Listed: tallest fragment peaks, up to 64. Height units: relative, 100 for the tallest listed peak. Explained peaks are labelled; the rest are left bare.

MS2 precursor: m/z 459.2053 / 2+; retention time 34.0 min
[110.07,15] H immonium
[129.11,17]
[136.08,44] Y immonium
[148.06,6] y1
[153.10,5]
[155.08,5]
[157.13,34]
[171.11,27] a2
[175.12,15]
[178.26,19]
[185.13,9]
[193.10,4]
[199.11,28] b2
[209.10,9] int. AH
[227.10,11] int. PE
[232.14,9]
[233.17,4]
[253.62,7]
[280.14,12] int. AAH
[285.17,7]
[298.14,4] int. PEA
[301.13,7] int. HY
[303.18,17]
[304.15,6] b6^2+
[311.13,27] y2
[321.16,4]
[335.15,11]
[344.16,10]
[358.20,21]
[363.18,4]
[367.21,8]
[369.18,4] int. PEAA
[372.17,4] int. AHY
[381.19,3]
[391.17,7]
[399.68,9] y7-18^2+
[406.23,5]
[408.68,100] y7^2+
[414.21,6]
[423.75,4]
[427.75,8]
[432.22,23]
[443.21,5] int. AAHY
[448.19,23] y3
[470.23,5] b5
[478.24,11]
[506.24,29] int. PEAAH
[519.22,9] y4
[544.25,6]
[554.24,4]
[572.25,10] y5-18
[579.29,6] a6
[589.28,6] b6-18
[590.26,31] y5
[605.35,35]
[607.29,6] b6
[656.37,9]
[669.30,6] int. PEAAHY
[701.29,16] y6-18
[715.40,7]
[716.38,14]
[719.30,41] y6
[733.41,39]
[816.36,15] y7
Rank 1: TPEAAHYE (prob. 99%)
Formula: C40H56N10O15; Calculated mass: 916.3927 Da; Precursor mass error: +3.7 ppm; Matched intensity: 57%; Backbone bonds with an ion: 7 of 7; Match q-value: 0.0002; Protein match: Thymidylate kinase (tmk, Q2K893)

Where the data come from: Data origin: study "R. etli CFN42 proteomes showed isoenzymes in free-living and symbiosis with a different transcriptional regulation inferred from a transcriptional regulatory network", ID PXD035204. Sample from Rhizobium etli CFN 42. Cells lysed in urea/CHAPS, reduced, alkylated with IAA, ethanol-precipitated, lysines chemically acetylated, trypsin-digested, SDC removed; nano-LC-MS/MS on Orbitrap, MaxQuant label-free identification. Proteins were subjected to digestion with trypsin. The instrument in this experiment was LTQ; ions were fragmented by HCD.